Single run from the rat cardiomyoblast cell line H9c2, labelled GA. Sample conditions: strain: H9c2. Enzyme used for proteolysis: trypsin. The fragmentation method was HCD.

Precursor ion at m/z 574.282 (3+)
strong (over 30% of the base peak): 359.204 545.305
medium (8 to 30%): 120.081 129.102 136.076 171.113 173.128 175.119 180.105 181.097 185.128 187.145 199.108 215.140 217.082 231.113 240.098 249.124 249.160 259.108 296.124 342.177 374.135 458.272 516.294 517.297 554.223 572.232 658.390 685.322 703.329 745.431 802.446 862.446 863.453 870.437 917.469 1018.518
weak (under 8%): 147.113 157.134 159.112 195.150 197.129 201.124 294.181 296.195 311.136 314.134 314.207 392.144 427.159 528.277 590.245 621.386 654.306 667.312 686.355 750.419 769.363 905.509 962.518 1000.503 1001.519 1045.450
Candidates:
#1 EFDPTITDGSLSVPSR (0.99)
Modifications: none | Theoretical neutral mass: 1719.8315 Da | Explained intensity: 67% | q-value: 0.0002 | Residues the ladder does not order: E1-D3, P4-T5, G9-S10, P14-S15
Fragment annotation:
| m/z | ion |
|---|---|
| 175.119 | y1 |
| 359.204 | y3 |
| 180.105 | y3^2 |
| 458.272 | y4 |
| 545.305 | y5 |
| 658.390 | y6 |
| 802.446 | y8 |
| 917.469 | y9 |
| 1018.518 | y10 |
| 392.144 | b3 |
| 590.245 | b5 |
| 703.329 | b6 |
| 342.177 | y3-NH3 |
| 528.277 | y5-NH3 |
| 1000.503 | y10-H2O |
| 259.108 | b2-H2O |
| 374.135 | b3-H2O |
| 572.232 | b5-H2O |
| 685.322 | b6-H2O |
| 1045.450 | b10-H2O |
| 249.124 | a2 |
| 171.113 | internal PT-CO |
| 173.128 | internal SL-CO |
| 181.097 | internal PT-H2O |
| 187.145 | internal TI-CO |
| 197.129 | internal VP |
| 199.108 | internal PT |
| 201.124 | internal SL |
| 215.140 | internal TI |
| 217.082 | internal TD |
| 296.124 | internal DPT-H2O |
| 314.134 | internal DPT |
| 120.081 | Imm-F |